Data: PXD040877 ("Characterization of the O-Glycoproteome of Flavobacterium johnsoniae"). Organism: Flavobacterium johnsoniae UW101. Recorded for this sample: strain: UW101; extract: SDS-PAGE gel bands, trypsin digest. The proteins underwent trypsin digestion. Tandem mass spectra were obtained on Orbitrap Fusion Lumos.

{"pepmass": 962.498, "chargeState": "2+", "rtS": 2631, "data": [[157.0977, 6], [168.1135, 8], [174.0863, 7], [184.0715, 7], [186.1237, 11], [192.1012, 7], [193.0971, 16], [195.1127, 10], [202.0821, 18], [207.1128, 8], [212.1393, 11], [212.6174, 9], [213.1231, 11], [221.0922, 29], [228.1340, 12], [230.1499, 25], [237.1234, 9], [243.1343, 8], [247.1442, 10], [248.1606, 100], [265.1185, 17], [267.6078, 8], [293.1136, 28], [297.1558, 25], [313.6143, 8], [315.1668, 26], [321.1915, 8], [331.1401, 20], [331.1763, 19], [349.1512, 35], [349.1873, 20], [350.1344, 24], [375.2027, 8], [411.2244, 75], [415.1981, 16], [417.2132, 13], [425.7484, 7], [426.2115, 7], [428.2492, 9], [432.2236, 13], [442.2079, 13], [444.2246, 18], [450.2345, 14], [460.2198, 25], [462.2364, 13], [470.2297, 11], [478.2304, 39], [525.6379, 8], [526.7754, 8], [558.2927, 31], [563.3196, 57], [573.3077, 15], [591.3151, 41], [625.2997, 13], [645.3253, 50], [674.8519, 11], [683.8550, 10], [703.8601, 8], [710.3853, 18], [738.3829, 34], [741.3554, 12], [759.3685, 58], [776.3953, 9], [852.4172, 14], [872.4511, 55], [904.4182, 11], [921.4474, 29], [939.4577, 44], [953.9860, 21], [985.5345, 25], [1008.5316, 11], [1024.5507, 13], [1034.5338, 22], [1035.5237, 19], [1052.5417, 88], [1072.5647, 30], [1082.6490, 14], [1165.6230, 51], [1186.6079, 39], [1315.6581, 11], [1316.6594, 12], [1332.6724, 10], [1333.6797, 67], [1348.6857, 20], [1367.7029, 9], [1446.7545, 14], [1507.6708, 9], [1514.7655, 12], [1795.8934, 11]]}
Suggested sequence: KGYEIFNSIINSFYTK (confidence 99%)
Modified residues: none; Calculated monoisotopic mass: 1922.9778 Da; Bond coverage: 14 of 15; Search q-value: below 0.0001; Protein: Uncharacterized protein (Fjoh_2068, A5FI74); Precursor neutral mass: 1922.981 Da; Residues whose order the peaks leave open: T15-K16
Peak labels: y_2 248.16, b_9 1052.54, y_3 411.22, y_11 1333.68, y_6 759.37, a_5 563.32, y_7 872.45, b_10 1165.62, y_5 645.33, b_8 939.46, b_5 591.32, y_10 1186.61, b_4 478.23, int. FNS 349.15, b_6 738.38, y_4 558.29, y_9 1072.56, int. GY 221.09, b_8-18 921.45, int. YE 293.11, int. NSI 315.17, y_8 985.53, y_2-18 230.15, b_4-18 460.22, int. NSI-18 297.16, int. GYE 350.13, b_9-18 1034.53, p-17^2 953.99, b_12-18 1348.69, b_3 349.19, int. FNS-18 331.14, b_9-17 1035.52, b_3-18 331.18, int. NS 202.08, a_6 710.39, int. YT 265.12, int. GY-28 193.10, b_5-18 573.31, a_4 450.23, y_12 1446.75, a_9 1024.55, int. IFNS 462.24, y_6-18 741.36, int. IN 228.13, y_11-17 1316.66, y_15 1795.89, b_2 186.12, b_12-18^2 674.85, y_11-18 1315.66, b_8^2 470.23, b_12^2 683.86, int. YT-28 237.12, int. NSII 428.25, b_9^2 526.78, a_3 321.19, b_2-18 168.11, int. IFN 375.20, int. EI 243.13, int. NS-28 174.09, int. NS-18 184.07